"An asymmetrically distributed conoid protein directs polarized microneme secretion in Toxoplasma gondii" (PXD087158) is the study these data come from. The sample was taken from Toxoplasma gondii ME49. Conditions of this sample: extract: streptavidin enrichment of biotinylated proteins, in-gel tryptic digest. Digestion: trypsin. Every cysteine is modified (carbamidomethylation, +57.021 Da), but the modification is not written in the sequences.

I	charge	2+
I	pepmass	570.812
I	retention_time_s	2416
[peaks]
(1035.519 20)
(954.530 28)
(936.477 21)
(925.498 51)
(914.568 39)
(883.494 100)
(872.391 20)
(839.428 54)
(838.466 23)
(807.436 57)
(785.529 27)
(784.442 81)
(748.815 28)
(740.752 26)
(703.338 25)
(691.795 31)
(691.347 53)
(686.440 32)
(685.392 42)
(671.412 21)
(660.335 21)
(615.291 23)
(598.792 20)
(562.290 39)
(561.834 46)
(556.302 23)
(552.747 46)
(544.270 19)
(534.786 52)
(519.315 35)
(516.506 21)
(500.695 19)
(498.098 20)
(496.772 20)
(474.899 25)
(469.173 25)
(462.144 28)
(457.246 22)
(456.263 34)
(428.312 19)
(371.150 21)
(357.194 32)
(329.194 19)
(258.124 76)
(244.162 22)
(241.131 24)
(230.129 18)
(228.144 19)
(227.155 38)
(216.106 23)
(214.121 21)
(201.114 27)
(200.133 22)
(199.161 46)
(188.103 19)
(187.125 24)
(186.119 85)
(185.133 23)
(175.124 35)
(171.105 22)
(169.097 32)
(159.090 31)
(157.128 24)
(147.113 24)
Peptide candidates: {"WAVVEQVGPR": "99%"}
Elemental formula: C52H81N15O14
Calculated monoisotopic mass: 1139.6087 Da
Bond coverage: 5 of 9
From protein: Pre-rRNA processing protein (TGME49_225125, S8GF05)
Position in protein: 1849-1858
Taxon: Toxoplasma gondii
Neutral mass: 1139.609 Da
Stretches of unproven order: E5-V7, G8-R10
Peak annotations: 329.194 -> y3 | 784.442 -> y7 | 883.494 -> y8 | 954.530 -> y9 | 258.124 -> b2 | 357.194 -> b3 | 456.263 -> b4 | 230.129 -> a2 | 562.290 -> p-NH3^2 | 159.090 -> imm. W